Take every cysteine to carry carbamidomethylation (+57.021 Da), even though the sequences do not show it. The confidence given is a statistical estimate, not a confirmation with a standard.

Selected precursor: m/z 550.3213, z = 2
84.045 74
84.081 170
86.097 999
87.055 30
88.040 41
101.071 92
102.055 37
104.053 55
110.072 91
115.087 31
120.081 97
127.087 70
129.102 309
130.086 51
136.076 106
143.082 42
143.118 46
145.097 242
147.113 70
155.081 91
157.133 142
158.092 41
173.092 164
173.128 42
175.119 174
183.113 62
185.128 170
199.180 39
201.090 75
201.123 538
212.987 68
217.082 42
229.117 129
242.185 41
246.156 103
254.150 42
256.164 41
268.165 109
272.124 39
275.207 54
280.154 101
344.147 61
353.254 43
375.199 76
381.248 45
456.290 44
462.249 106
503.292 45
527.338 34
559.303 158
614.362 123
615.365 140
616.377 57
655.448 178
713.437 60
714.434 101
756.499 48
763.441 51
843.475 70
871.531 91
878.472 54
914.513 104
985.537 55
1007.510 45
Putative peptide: DLDTPGLLKK (prob. 0.99)
Mods: none; Precursor mass error: -0.4 ppm; Matched intensity: 43%
Peaks accounted for:
84.081 → Imm-K-NH3
86.097 → Imm-L/I
88.040 → a1
129.102 → y1-H2O
130.086 → y1-NH3
147.113 → y1
201.123 → a2
229.117 → b2
268.165 → int(PGL)
275.207 → y2
344.147 → b3
381.248 → int(PGLL)
655.448 → y6
756.499 → y7
871.531 → y8
Another precursor seems to contribute: TAINNQEDFLKEAR [z=3] - b2 173.092, y1 175.119, y2 246.156, y3 375.199, y4 503.292, y5 616.377, y6 763.441, y7 878.472, y8 1007.510

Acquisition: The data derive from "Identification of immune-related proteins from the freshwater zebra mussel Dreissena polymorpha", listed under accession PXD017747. This sample is of Dreissena polymorpha origin. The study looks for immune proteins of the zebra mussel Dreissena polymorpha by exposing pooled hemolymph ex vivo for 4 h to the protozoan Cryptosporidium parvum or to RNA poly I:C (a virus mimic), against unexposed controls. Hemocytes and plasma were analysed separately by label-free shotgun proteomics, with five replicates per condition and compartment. The proteins underwent trypsin digestion. Instrument | Q Exactive HF.